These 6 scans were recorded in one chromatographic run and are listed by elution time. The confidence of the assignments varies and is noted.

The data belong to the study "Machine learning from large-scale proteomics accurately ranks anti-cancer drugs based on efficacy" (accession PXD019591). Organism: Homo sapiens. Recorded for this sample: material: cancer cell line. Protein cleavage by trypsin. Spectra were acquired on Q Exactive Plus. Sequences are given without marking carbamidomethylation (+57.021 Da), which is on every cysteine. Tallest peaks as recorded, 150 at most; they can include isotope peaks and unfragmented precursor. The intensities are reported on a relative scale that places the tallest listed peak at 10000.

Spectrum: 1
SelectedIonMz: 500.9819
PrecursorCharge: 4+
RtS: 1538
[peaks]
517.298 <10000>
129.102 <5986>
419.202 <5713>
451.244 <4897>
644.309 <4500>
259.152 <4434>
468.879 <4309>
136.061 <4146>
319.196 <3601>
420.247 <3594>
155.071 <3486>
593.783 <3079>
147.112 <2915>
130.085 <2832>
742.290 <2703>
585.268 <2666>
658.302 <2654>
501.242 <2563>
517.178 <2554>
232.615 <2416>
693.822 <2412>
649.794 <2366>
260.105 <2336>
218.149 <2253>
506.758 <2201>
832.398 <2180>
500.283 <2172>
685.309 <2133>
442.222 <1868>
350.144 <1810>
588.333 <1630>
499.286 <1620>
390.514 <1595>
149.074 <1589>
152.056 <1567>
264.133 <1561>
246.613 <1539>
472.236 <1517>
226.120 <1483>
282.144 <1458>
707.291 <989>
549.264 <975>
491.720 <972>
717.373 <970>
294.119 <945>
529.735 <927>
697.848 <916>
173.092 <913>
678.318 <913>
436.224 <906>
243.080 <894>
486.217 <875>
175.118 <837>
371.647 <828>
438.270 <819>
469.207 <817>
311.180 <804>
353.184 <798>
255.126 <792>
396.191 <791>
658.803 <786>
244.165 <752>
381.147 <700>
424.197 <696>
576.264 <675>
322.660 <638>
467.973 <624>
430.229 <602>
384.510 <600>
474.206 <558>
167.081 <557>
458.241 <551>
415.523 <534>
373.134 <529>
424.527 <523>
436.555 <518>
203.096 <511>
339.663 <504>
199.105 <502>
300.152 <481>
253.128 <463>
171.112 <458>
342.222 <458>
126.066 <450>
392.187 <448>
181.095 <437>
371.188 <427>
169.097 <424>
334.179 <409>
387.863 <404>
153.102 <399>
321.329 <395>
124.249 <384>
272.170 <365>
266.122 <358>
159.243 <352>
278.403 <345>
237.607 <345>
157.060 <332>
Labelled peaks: 147.112 = y1+ | 218.149 = y2+ | 319.196 = y3+ | 420.247 = y4+ | 517.298 = y5+ | 259.152 = y5++ | 588.333 = y6+ | 717.373 = y7+ | 832.398 = y8+ | 549.264 = y10++ | 697.848 = y13++ | 707.291 = b12++ | 129.102 = y1-H2O+ | 130.085 = y1-NH3+ | 499.286 = y5-H2O+ | 199.105 = b2-NH3+ | 255.126 = b5-H3PO4++ | 472.236 = b9-H3PO4++ | 593.783 = b11-H3PO4++ | 658.302 = b12-H3PO4++ | 693.822 = b13-H3PO4++ | 373.134 = int. QDE | 678.318 = int. PSLHQD | 658.803 = b12-H3PO4++ 13C
Shortlist: {"KSHSS[Phospho]PSLHQDEAPTTAK": "leaning", "KSHS[Phospho]SPSLHQDEAPTTAK": "doubtful", "KS[Phospho]HSSPSLHQDEAPTTAK": "doubtful"}

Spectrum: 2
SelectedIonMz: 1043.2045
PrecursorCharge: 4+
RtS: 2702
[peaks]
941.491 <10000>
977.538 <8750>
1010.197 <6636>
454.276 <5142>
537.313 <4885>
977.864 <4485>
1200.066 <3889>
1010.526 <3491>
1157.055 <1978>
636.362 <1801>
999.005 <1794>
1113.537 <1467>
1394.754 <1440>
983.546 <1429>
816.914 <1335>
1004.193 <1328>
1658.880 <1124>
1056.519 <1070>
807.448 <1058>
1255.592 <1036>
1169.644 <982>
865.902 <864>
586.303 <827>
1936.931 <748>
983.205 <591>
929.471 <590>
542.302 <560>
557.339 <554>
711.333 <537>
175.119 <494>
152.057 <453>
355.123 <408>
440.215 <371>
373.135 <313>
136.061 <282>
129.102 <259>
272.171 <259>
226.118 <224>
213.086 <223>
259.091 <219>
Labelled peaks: 175.119 = y1+ | 272.171 = y2+ | 941.491 = y17++ | 999.005 = y18++ | 1056.519 = y19++ | 1113.537 = y20++ | 1157.055 = y21++ | 259.091 = b2+ | 373.135 = b3+ | 1255.592 = y23-H3PO4++ | 355.123 = b3-H2O+ | 711.333 = b6-H2O+
Shortlist: {"EENIKDSSGQEDETQS[Phospho]SNDDPSQSVASQDAQEIIRPR": "tentative", "EENIKDSS[Phospho]GQEDETQSSNDDPSQSVASQDAQEIIRPR": "doubtful", "EENIKDS[Phospho]SGQEDETQSSNDDPSQSVASQDAQEIIRPR": "doubtful", "EENIKDSSGQEDET[Phospho]QSSNDDPSQSVASQDAQEIIRPR": "doubtful"}

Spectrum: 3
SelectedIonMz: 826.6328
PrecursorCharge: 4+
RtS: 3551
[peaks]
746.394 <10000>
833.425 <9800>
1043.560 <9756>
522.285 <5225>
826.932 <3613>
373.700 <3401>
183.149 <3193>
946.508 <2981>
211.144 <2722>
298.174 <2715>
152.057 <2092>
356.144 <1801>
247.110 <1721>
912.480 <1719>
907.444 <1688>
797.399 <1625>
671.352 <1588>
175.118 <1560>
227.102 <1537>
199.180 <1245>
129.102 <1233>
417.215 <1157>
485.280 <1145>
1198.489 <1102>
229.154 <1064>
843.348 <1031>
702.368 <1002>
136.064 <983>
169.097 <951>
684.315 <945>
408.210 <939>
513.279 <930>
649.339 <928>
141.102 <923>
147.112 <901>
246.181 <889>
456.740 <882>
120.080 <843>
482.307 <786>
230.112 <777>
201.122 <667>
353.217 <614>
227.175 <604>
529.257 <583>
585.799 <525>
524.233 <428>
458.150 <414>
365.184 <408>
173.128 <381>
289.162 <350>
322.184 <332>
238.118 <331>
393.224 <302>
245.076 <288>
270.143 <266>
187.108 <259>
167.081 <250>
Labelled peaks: 175.118 = y1+ | 322.184 = y2+ | 393.224 = y3+ | 649.339 = y5+ | 746.394 = y6+ | 373.700 = y6++ | 833.425 = y7+ | 417.215 = y7++ | 946.508 = y8+ | 1043.560 = y9+ | 522.285 = y9++ | 227.175 = b2+ | 365.184 = y6-NH3++ | 408.210 = y7-H2O++ | 513.279 = y9-H2O++ | 353.217 = b4-H3PO4+ | 684.315 = b7-H3PO4+ | 797.399 = b8-H3PO4+ | 199.180 = a2+ | 141.102 = int. PA-CO | 169.097 = int. PA | 173.128 = int. LS-CO | 183.149 = int. LP-CO | 201.122 = int. LS | 211.144 = int. LP | 227.102 = int. PE | 245.076 = int. ED | 298.174 = int. PLS | 356.144 = int. PEE | 524.233 = int. PEEPA | 120.080 = imm(F)
Shortlist: {"LLGS[Phospho]SEDLSSDSESHLPEEPAPLSPQQAFR": "doubtful", "LLGSS[Phospho]EDLSSDSESHLPEEPAPLSPQQAFR": "doubtful", "LLGSSEDLSSDS[Phospho]ESHLPEEPAPLSPQQAFR": "doubtful", "LLGSSEDLSSDSES[Phospho]HLPEEPAPLSPQQAFR": "doubtful"}

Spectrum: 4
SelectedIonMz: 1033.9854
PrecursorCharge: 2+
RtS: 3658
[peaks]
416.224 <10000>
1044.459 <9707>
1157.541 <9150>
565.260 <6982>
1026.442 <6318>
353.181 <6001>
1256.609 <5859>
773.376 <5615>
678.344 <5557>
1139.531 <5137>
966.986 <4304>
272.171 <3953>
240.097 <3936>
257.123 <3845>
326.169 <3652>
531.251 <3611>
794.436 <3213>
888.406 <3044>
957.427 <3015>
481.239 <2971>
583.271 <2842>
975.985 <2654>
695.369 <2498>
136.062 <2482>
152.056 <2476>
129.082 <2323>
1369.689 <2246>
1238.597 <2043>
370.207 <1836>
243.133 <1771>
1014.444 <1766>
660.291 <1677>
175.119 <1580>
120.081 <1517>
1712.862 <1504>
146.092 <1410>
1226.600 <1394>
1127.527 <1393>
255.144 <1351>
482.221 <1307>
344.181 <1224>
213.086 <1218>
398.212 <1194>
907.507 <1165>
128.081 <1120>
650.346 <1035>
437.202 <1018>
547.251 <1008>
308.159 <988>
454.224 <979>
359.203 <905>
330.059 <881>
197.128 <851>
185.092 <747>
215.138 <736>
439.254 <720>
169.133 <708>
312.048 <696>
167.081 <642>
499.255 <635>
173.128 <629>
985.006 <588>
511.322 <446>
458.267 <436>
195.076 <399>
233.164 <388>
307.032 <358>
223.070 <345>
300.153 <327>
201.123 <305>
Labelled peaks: 175.119 = y1+ | 272.171 = y2+ | 359.203 = y3+ | 416.224 = y4+ | 531.251 = y5+ | 660.291 = y6+ | 773.376 = y7+ | 888.406 = y8+ | 257.123 = b2+ | 370.207 = b3+ | 499.255 = b4+ | 255.144 = y2-NH3+ | 398.212 = y4-H2O+ | 957.427 = y9-H3PO4+ | 1044.459 = y10-H3PO4+ | 1157.541 = y11-H3PO4+ | 1256.609 = y12-H3PO4+ | 1369.689 = y13-H3PO4+ | 1712.862 = y16-H3PO4+ | 240.097 = b2-NH3+ | 353.181 = b3-NH3+ | 481.239 = b4-H2O+ | 482.221 = b4-NH3+ | 583.271 = b5-NH3+ | 695.369 = b6-H2O+ | 794.436 = b7-H2O+ | 167.081 = int. SP-H2O | 173.128 = int. LS-CO | 185.092 = int. SP | 197.128 = int. TL-H2O | 201.123 = int. LS | 215.138 = int. TL | 243.133 = int. LE | 326.169 = int. LET-H2O | 344.181 = int. LET
Shortlist: {"QQLETLVLSS[Phospho]DLEDGSPR": "fairly confident", "QQLETLVLS[Phospho]SDLEDGSPR": "doubtful"}
Monoisotopic mass: 2065.9569 Da
Mass error: -0.3 ppm

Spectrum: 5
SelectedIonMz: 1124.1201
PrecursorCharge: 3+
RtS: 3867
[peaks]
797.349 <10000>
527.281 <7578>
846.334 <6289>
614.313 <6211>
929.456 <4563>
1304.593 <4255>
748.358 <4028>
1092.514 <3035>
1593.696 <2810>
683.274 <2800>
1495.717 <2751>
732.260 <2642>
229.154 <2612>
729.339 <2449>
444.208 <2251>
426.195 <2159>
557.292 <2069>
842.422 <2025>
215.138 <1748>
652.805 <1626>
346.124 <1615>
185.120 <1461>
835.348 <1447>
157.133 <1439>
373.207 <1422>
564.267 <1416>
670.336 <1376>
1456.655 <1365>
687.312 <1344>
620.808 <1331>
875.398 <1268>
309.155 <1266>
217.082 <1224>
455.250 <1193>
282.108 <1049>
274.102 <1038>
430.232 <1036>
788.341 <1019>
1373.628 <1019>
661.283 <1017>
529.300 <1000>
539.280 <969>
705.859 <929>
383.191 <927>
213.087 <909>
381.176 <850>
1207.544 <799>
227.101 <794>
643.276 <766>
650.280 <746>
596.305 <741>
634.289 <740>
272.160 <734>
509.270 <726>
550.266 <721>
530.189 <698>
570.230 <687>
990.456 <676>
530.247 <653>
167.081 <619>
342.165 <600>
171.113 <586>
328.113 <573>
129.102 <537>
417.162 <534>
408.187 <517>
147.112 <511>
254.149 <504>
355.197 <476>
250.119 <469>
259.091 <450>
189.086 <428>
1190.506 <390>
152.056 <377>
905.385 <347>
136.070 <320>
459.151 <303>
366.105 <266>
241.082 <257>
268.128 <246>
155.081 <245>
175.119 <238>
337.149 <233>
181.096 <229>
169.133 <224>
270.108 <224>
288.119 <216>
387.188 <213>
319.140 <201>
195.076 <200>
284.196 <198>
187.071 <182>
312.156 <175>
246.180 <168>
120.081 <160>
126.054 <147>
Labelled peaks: 147.112 = y1+ | 373.207 = y3+ | 430.232 = y4+ | 527.281 = y5+ | 614.313 = y6+ | 729.339 = y7+ | 842.422 = y8+ | 929.456 = y9+ | 1092.514 = y10+ | 1207.544 = y11+ | 1304.593 = y12+ | 652.805 = y12++ | 835.348 = y15++ | 272.160 = b3+ | 530.247 = b5+ | 661.283 = b6+ | 1190.506 = b11+ | 129.102 = y1-H2O+ | 355.197 = y3-H2O+ | 509.270 = y5-H2O+ | 596.305 = y6-H2O+ | 1373.628 = y13-H3PO4+ | 687.312 = y13-H3PO4++ | 905.385 = y17-H3PO4++ | 254.149 = b3-H2O+ | 383.191 = b4-H2O+ | 643.276 = b6-H2O+ | 157.133 = a2+ | 270.108 = int. ADT-H2O | 274.102 = int. EGS | 288.119 = int. ADT | 328.113 = int. SEE-H2O | 346.124 = int. SEE | 366.105 = int. S[Phospho]PT | 381.176 = int. PGPE
Shortlist: {"ALSEEMADTLEEGSAS[Phospho]PTS[Phospho]PDYSLDSPGPEK": "tentative", "ALSEEMADT[Phospho]LEEGSASPTS[Phospho]PDYSLDSPGPEK": "doubtful", "ALSEEMADTLEEGS[Phospho]ASPTS[Phospho]PDYSLDSPGPEK": "doubtful"}

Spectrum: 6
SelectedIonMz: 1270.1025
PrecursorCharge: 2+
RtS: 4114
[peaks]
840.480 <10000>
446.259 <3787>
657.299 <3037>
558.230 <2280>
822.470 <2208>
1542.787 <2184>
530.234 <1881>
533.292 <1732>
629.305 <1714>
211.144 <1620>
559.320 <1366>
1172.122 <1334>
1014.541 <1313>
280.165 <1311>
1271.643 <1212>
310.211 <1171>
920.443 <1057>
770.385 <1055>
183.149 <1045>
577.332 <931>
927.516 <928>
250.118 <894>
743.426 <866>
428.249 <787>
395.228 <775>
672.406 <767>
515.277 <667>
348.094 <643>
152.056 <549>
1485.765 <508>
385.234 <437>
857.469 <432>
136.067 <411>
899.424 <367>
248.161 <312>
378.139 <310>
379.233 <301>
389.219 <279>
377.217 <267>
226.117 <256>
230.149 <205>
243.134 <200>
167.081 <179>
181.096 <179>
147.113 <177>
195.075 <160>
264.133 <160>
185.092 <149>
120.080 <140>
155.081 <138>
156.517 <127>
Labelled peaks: 147.113 = y1+ | 248.161 = y2+ | 446.259 = y4+ | 533.292 = y5+ | 743.426 = y7+ | 840.480 = y8+ | 927.516 = y9+ | 1014.541 = y10+ | 1485.765 = y14+ | 1542.787 = y15+ | 230.149 = y2-H2O+ | 428.249 = y4-H2O+ | 515.277 = y5-H2O+ | 822.470 = y8-H2O+ | 181.096 = b2-H3PO4+ | 348.094 = b3-H3PO4+ | 558.230 = b5-H3PO4+ | 657.299 = b6-H3PO4+ | 770.385 = b7-H3PO4+ | 899.424 = b8-H3PO4+ | 167.081 = int. SP-H2O | 183.149 = int. PL-CO | 185.092 = int. SP | 211.144 = int. PL | 243.134 = int. LE | 310.211 = int. PLV | 378.139 = int. S[Phospho]PL | 395.228 = int. SPPL
Shortlist: {"T[Phospho]PS[Phospho]PLVLEGTIEQSSPPLSPTTK": "confident"}
Monoisotopic mass: 2538.1907 Da
Mass error: -0.1 ppm